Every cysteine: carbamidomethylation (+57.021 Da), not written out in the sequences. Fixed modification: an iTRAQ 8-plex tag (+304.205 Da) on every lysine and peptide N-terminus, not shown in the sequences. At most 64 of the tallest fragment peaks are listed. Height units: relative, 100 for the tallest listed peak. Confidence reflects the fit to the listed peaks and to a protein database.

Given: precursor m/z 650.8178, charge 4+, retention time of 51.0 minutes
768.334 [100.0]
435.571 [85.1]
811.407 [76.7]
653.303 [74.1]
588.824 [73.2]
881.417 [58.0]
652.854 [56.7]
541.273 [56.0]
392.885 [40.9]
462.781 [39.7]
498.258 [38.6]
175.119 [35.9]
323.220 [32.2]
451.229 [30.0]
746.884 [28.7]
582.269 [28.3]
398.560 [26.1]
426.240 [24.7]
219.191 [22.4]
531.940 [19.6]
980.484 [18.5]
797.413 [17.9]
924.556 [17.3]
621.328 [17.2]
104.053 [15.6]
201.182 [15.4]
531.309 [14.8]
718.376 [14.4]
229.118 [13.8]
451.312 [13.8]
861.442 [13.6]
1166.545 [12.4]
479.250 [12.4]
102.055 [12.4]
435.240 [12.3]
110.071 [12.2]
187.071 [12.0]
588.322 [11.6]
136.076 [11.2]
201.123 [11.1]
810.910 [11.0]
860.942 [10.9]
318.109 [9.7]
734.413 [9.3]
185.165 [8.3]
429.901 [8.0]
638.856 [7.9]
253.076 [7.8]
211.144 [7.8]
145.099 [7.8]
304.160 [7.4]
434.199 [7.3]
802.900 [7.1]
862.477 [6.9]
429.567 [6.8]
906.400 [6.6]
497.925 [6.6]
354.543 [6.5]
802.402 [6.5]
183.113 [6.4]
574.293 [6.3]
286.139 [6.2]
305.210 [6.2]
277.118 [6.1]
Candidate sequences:
  FRSLDHDQMGEVLDAMFER [high]
Modifications: only the fixed ones
Chemical formula: C105[13C]7H174N31[15N]O35S2
Monoisotopic mass: 2599.2466 Da
Share of listed intensity explained: 31%
Bonds covered: 9 of 18
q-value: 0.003
Protein: cAMP-dependent protein kinase type II regulatory subunit (C7M84_015399, A0A3R7Q288)
Position in protein: 78-96
Taxon: Penaeus vannamei
Measured neutral mass: 2599.242 Da
Cleavage: one end was not made by the enzyme
Residues the ladder does not order: F1-M9, G10-E11
Ion assignments: 102.055 = immonium E | 104.053 = immonium M | 110.071 = immonium H | 175.119 = y1 | 286.139 = int GEV | 304.160 = y2 | 305.210 = intact tag | 318.109 = int MGE | 434.199 = y3-NH3 | 451.229 = y3 | 582.269 = y4 | 653.303 = y5 | 768.334 = y6 | 881.417 = y7 | 980.484 = y8 | 1166.545 = y10

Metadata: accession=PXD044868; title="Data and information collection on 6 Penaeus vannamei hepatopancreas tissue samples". The origin of the sample is Penaeus vannamei. Recorded for this sample: material: hepatopancreas; treatment: white spot syndrome virus infection; time: 12 h post infection. The proteins underwent trypsin digestion. Source instrument: Q Exactive HF.